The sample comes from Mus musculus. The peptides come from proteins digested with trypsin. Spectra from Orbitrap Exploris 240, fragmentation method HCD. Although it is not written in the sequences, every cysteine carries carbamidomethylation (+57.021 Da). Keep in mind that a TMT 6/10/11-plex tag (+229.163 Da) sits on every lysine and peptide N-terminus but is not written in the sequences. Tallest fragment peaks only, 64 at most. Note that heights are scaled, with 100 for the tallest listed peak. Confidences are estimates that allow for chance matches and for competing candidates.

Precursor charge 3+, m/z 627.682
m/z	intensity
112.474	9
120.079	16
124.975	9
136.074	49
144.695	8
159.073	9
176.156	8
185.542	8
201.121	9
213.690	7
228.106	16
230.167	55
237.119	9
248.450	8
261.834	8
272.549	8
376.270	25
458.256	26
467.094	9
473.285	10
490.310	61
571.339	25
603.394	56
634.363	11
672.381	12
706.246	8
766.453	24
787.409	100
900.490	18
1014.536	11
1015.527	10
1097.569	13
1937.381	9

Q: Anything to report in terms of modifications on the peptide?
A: None to report.

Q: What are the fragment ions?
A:
b5 787.409
y2 490.310
y3 603.394
intact tag 230.167
imm(Y) 136.074
b2 458.256
b3 571.339
y1 376.270
y4 766.453
b6 900.490
b8-H2O 1097.569
b4 672.381
b7 1014.536
y2-NH3 473.285

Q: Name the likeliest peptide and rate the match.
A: PMLTDLNTYLNK
Reliability: 99%